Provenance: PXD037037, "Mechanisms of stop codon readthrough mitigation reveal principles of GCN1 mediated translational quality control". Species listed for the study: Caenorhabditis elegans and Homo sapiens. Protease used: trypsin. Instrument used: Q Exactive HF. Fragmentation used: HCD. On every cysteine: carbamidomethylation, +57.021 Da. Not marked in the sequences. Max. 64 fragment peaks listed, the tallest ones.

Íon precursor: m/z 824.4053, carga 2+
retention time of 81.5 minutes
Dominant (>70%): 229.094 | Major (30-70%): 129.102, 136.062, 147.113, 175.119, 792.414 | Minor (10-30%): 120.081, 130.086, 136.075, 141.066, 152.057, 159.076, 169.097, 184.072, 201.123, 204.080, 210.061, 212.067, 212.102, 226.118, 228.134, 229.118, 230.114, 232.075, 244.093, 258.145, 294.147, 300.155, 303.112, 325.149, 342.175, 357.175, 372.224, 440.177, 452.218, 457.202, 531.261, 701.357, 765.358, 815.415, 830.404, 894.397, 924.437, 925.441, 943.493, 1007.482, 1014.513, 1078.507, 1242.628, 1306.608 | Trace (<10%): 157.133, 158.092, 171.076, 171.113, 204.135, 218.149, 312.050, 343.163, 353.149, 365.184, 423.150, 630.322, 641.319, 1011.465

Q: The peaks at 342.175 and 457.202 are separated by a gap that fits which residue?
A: The spacing of 115.027 matches aspartate (D), whose residue mass is 115.027.

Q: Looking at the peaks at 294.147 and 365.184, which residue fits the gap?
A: Measured gap 71.037 versus residue mass 71.037: a match to alanine (A).

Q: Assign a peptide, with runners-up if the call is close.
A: NNIDLALEANQSAM[+15.9949]K [0.99]

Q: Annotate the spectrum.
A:
m/z 129.102: y(1)-H2O
m/z 130.086: y(1)-NH3
m/z 147.113: y(1)
m/z 212.067: b(2)-NH3
m/z 229.094: b(2)
m/z 294.147: y(2)
m/z 300.155: internal DLA
m/z 325.149: b(3)-NH3
m/z 342.175: b(3)
m/z 365.184: y(3)
m/z 440.177: b(4)-NH3
m/z 452.218: y(4)
m/z 457.202: b(4)
m/z 531.261: y(10)-NH3++
m/z 630.322: y(6)-CH4SO
m/z 641.319: b(6)
m/z 701.357: y(13)-H2O++
m/z 765.358: y(7)
m/z 894.397: y(8)
m/z 1007.482: y(9)
m/z 1014.513: y(10)-CH4SO
m/z 1078.507: y(10)
m/z 1242.628: y(12)-CH4SO
m/z 1306.608: y(12)

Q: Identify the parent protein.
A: MATH domain-containing protein (pqn-87, G2HK03, Caenorhabditis elegans), residues 336 to 350.

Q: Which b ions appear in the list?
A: b2, b3, b4 and b6.

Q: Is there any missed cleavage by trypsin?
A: Missed sites: 0.

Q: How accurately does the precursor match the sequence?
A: Error in ppm: +1.6 (calculated m/z 824.4040).